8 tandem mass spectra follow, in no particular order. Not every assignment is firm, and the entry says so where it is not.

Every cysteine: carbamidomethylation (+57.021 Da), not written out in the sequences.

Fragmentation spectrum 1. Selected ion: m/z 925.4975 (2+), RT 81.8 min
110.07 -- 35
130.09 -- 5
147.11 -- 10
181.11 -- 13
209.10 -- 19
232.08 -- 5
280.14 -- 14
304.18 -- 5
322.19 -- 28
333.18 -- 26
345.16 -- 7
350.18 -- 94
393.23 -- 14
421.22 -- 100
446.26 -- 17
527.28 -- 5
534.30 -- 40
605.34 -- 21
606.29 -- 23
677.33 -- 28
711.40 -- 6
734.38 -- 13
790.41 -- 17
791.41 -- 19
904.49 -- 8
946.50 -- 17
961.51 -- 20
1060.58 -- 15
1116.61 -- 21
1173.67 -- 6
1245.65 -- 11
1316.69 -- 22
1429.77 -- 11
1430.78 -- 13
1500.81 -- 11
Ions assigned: 110.07: Imm-H | 130.09: y1-NH3 | 147.11: y1 | 181.11: internal-AH-CO | 209.10: internal-AH | 232.08: internal-AC | 280.14: internal-AHA | 322.19: a3 | 333.18: y3 | 345.16: internal-IAC | 350.18: b3 | 393.23: a4 | 421.22: b4 | 446.26: y4 | 534.30: b5 | 605.34: b6 | 606.29: y5 | 677.33: y6 | 734.38: b7 | 790.41: y7 | 791.41: b8 | 904.49: b9 | 946.50: y9 | 961.51: b10 | 1060.58: b11 | 1116.61: y11 | 1173.67: b12 | 1245.65: y12 | 1316.69: y13 | 1429.77: y14 | 1430.78: y14 isotope | 1500.81: y15
Peptide matches:
* (ac)-VAHALAEGLGVIACIGEK (99%)

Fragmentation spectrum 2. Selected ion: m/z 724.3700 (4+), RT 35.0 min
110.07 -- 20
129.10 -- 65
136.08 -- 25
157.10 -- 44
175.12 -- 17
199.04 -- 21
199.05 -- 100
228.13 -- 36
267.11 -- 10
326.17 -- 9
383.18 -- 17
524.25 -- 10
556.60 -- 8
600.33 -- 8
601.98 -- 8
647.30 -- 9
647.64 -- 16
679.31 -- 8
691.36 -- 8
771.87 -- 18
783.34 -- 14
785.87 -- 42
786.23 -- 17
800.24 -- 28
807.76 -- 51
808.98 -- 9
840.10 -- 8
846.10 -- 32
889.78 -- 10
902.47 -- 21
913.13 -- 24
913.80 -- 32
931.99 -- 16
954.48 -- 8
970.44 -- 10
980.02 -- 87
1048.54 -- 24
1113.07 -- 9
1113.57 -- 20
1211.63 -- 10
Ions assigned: 110.07: Imm-H | 129.10: a2 | 157.10: b2 | 175.12: y1 | 228.13: b3 | 267.11: internal-EH | 326.17: internal-PVE | 647.30: b13^2+ | 807.76: y22^3+ | 913.13: y25^3+ | 980.02: y18^2+ | 1048.54: y19^2+ | 1113.07: y20^2+ | 1113.57: y20^2+ isotope
Peptide matches:
* GVAMNPVEHPFGGGNHQHIGKPSTIRR as its M+1 isotope (50%)
* GVAMN(deam)PVEHPFGGGNHQHIGKPSTIRR (35%)
The 1 Da shift has two readings: isotope or deamidation.

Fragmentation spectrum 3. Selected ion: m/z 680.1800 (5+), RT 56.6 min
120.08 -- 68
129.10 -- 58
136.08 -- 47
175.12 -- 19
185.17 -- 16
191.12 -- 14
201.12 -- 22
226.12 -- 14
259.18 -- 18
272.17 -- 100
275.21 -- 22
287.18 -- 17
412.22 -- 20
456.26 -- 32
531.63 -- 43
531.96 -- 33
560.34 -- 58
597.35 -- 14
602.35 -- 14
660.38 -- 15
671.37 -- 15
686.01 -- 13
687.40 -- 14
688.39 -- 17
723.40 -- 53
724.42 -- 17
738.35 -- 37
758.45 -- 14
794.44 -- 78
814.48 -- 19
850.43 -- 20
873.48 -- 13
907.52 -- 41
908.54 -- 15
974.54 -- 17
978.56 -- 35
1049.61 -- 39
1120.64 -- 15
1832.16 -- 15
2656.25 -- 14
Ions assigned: 129.10: y1-H2O | 136.08: Imm-Y | 275.21: y2 | 412.22: b4-NH3 | 560.34: y5 | 602.35: y12-H2O^2+ | 723.40: y6 | 794.44: y7 | 907.52: y8 | 978.56: y9 | 1049.61: y10 | 1120.64: y11
Peptide matches:
* QATKDAGTIAGLNVLRIINEPTAAAIAYGLDKK (90%)

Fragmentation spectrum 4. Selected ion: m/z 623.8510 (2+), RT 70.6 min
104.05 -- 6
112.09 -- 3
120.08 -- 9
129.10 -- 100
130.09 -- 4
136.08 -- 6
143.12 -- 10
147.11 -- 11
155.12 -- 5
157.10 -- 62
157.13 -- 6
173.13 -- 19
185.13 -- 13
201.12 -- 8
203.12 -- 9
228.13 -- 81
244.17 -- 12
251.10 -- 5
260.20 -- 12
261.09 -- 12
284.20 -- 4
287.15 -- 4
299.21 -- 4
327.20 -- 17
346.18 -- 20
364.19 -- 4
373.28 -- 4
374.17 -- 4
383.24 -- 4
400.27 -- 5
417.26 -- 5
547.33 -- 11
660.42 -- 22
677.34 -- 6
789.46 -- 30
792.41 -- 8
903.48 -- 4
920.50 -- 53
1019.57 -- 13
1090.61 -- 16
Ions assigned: 104.05: Imm-M | 112.09: Imm-R-NH3 | 120.08: Imm-F | 129.10: a1 | 130.09: y1-NH3 | 147.11: y1 | 157.10: b1 | 228.13: b2 | 244.17: y2 | 261.09: internal-ME | 299.21: a3 | 327.20: b3 | 374.17: internal-MEL | 383.24: y3-NH3 | 400.27: y3 | 417.26: internal-LFR | 547.33: y4 | 660.42: y5 | 789.46: y6 | 903.48: y7-NH3 | 920.50: y7 | 1019.57: y8 | 1090.61: y9
Peptide matches:
* (carb)-IAVMELFRPK (99%)

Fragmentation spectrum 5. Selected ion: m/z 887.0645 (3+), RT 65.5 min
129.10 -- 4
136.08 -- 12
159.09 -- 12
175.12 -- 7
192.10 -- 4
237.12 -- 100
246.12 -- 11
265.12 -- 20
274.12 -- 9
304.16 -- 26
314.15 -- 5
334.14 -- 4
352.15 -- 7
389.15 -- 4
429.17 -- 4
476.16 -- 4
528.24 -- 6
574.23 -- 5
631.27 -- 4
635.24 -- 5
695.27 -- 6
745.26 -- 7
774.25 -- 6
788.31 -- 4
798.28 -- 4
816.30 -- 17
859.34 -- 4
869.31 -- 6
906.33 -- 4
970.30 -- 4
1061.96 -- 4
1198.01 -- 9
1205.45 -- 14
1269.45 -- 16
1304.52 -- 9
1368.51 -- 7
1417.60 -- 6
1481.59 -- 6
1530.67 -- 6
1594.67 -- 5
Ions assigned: 136.08: Imm-Y | 159.09: Imm-W | 175.12: y1 | 237.12: a2 | 246.12: internal-SW-CO | 265.12: b2 | 274.12: internal-SW | 304.16: y2 | 314.15: internal-NAQ | 334.14: b3-H2O | 352.15: b3 | 389.15: internal-SWD | 429.17: internal-DNAQ | 631.27: y5-CH4SO | 635.24: y10^2+ | 695.27: y5 | 906.33: y7-CH4SO
Peptide matches:
* TYSWDNAQVILVGNKCDM(ox)EDER (45%)
* TYSWDNAQVLLVGNKCDM(ox)EDER (45%)
These differ only by I and L, which have the same mass.

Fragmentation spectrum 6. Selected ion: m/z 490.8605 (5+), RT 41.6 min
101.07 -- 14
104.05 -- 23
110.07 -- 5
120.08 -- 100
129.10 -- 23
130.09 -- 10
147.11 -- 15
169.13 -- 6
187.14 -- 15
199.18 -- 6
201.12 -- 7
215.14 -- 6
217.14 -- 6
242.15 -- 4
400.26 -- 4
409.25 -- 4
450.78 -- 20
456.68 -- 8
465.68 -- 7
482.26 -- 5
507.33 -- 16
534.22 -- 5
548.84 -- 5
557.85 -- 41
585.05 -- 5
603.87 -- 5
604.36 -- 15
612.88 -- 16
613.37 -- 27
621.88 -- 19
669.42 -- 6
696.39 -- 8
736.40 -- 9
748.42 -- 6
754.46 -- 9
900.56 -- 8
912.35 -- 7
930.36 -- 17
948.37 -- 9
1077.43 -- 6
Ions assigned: 101.07: Imm-Q | 104.05: Imm-M | 110.07: Imm-H | 120.08: Imm-F | 129.10: y1-H2O | 130.09: y1-NH3 | 147.11: y1 | 187.14: internal-TL-CO | 215.14: internal-TL | 242.15: internal-LQ | 400.26: y7^2+ | 450.78: y8^2+ | 465.68: b9-H2O^2+ | 507.33: y9^2+ | 548.84: y10-H2O^2+ | 557.85: y10^2+ | 612.88: y11-H2O^2+ | 613.37: y11-NH3^2+ | 621.88: y11^2+ | 669.42: y12-H2O^2+ | 900.56: y8 | 930.36: b9-H2O | 948.37: b9 | 1077.43: b10-H2O
Peptide matches:
* MSSHTETSSFLQTLTGRLPTKK (90%)

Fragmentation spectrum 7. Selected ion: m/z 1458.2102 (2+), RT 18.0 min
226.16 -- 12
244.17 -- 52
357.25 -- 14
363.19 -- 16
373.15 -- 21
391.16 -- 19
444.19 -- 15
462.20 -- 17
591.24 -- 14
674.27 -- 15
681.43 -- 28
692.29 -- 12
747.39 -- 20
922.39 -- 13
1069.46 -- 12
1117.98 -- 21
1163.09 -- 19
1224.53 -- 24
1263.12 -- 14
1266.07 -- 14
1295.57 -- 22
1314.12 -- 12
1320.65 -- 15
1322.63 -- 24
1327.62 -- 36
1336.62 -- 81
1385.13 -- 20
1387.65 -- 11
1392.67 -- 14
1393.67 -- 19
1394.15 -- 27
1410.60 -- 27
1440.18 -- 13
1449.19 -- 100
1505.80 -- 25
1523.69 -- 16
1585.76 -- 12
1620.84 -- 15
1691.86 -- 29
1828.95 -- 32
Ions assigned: 373.15: b3-H2O | 391.16: b3 | 444.19: b4-H2O | 462.20: b4 | 591.24: b5 | 674.27: b6-H2O | 692.29: b6 | 922.39: b8-H2O | 1069.46: b9-H2O | 1163.09: y19^2+ | 1224.53: b10 | 1263.12: y21^2+ | 1295.57: b11 | 1385.13: b23^2+ | 1393.67: y23^2+ | 1410.60: b12 | 1449.19: parent-H2O^2+ | 1505.80: y12 | 1523.69: b13 | 1620.84: y13 | 1691.86: y14 | 1828.95: y15
Peptide matches:
* EFNAETFTFHADICTLSEKERQ(deam)IK (90%)

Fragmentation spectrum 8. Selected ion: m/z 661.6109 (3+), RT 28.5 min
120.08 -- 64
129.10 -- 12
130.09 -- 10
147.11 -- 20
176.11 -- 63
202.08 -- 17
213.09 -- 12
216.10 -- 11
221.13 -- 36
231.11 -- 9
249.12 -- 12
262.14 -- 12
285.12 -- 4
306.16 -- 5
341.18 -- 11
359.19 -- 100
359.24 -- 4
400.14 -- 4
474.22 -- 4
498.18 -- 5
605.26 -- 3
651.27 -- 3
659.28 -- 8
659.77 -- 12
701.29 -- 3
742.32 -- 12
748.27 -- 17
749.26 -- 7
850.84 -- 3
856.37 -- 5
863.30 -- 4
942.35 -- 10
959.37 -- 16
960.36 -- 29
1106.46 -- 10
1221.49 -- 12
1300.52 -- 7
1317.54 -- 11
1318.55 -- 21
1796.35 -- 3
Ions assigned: 120.08: Imm-F | 129.10: y1-H2O | 130.09: y1-NH3 | 147.11: y1 | 202.08: internal-NS | 213.09: internal-PN(deam) | 216.10: internal-TN | 221.13: a2 | 231.11: b2-H2O | 249.12: b2 | 262.14: y2 | 341.18: y3-H2O | 359.19: y3 | 474.22: y4 | 498.18: internal-NHMD | 605.26: y5 | 659.77: y11^2+ | 701.29: y12-H2O^2+ | 742.32: y6 | 856.37: y7 | 1106.46: y9 | 1221.49: y10 | 1300.52: y11-H2O | 1318.55: y11
Peptide matches:
* FTNSNTPN(deam)SYNHMDPDK (95%)

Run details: The sample comes from Homo sapiens. Enzyme used for proteolysis: trypsin. Peptides were fragmented with HCD.